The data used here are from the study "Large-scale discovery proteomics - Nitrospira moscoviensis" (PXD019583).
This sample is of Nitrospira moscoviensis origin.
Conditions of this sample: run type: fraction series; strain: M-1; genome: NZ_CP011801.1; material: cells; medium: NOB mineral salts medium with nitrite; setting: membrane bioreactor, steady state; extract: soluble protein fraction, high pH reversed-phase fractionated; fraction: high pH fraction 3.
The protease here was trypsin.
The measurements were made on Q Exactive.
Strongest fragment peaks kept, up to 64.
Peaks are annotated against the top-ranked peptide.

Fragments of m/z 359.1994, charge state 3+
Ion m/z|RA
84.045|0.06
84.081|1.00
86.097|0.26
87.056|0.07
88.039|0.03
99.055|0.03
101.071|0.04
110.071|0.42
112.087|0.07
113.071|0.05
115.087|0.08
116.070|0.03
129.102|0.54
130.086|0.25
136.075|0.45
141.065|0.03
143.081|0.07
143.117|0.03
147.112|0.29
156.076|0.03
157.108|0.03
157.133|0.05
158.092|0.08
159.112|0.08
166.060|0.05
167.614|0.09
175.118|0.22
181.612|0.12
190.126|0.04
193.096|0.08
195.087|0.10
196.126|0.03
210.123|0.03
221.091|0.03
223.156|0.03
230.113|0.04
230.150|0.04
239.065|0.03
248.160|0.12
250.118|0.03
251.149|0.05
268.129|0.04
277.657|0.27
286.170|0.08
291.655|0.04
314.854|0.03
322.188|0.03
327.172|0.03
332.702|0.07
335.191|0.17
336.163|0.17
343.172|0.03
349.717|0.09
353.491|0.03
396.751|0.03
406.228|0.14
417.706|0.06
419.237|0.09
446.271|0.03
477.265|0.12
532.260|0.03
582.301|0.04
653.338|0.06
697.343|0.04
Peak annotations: 147.112 y1 +K, 248.160 y2 +T, 335.191 y3 +S, 406.228 y4 +A, 477.265 y5 +A, 697.343 y7 +GY, 417.706 y8^2+ +H, 190.126 b3^2+ +KIH, 129.102 y1-H2O, 130.086 y1-NH3, 230.150 y2-H2O, 116.070 y2-NH3^2+, 181.612 b3-NH3^2+, 419.237 b4-NH3, 210.123 b4-NH3^2+, 582.301 b5-NH3, 291.655 b5-NH3^2+, 653.338 b6-NH3, 327.172 b6-NH3^2+, 115.087 AA-CO internal, 143.081 AA internal, 193.096 GY-CO internal, 195.087 HG internal, 221.091 GY internal, 223.156 IH-CO internal, 230.113 AAS internal, 251.149 IH internal, 84.081 imm. K-NH3, 86.097 imm. L/I, 110.071 imm. H, 136.075 imm. Y
Top hit: KIHGYAASTK (confident)
Calculated monoisotopic mass: 1074.5822 Da
Precursor mass error: -5.4 ppm
Share of listed intensity explained: 70%
Backbone bonds with an ion: 7 of 9
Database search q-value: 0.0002
Protein match: C-methyltransferase (NITMOv2_3502, A0A0K2GGB2)
Residues: 328-337
Neutral mass: 1074.576 Da
Order taken from the database: K1-I2, G4-Y5